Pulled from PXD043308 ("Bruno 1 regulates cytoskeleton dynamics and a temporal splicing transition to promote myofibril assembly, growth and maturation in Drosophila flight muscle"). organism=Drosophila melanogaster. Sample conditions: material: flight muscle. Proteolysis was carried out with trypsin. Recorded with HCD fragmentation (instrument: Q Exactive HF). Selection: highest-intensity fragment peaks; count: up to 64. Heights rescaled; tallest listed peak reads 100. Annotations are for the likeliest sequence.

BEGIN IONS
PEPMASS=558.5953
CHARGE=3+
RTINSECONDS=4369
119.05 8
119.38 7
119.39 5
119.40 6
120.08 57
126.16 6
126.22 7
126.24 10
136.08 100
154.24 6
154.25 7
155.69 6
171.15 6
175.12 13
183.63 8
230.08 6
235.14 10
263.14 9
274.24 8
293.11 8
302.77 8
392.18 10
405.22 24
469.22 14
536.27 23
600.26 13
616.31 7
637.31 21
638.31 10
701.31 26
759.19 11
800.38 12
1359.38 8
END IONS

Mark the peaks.
y1 175.12
y3 469.22
y4 600.26
y5 701.31
b2 263.14
b3 392.18
y3-CH4SO 405.22
y4-CH4SO 536.27
y5-CH4SO 637.31
a2 235.14
int YE 293.11
imm F 120.08
imm Y 136.08

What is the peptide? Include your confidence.
VYEVATFYTMFM(+15.99)R - 95%

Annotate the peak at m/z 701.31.
The ion y5 gives the peak at m/z 701.31; it corresponds to the last 5 residues (TMFMR), charge 1+.

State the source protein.
GH08937p (ND-24, Q7JYN2), residues 132 to 144.